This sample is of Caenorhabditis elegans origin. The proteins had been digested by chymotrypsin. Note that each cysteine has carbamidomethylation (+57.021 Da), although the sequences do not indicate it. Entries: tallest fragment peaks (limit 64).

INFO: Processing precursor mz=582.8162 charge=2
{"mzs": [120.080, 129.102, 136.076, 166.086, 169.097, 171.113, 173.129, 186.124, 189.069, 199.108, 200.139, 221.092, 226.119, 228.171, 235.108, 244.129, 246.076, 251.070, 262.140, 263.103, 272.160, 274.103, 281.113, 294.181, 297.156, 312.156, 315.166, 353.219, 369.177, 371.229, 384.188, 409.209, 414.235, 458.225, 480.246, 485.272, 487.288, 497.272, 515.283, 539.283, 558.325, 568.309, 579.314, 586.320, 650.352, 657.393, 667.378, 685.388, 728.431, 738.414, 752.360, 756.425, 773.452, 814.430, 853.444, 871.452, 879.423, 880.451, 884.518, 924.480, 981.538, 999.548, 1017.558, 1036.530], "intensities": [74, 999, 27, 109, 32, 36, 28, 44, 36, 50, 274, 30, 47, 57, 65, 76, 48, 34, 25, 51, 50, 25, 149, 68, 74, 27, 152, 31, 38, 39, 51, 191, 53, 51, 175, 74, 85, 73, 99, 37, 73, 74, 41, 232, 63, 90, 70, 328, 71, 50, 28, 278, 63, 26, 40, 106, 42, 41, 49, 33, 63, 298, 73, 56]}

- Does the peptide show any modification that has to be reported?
  Modifications to report: none.

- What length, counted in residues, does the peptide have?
  11 residues.

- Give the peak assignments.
  166.086 y1
281.113 y2
409.209 y3
480.246 y4
579.314 y5
650.352 y6
1036.530 y10
186.124 b2
315.166 b3
515.283 b5
586.320 b6
685.388 b7
756.425 b8
884.518 b9
999.548 b10
263.103 y2-H2O
169.097 b2-NH3
297.156 b3-H2O
384.188 b4-H2O
497.272 b5-H2O
568.309 b6-H2O
667.378 b7-H2O
738.414 b8-H2O
981.538 b10-H2O
487.288 a5
558.325 a6
657.393 a7
728.431 a8
171.113 AV internal
200.139 AK internal
244.129 KD internal
272.160 SIA internal
274.103 GES internal
371.229 SIAV internal
414.235 VAKD internal
120.080 imm(F)

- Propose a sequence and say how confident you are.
  KGESIAVAKDF (99%)

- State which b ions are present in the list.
  b2, b3, b5, b6, b7, b8, b9 and b10.

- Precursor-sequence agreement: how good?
  With a calculated m/z of 582.8166, the error comes to -0.7 ppm.

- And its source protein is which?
  L-serine deaminase (srdh-1, Q21080), residues 217 to 227.

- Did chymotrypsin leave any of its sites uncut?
  None.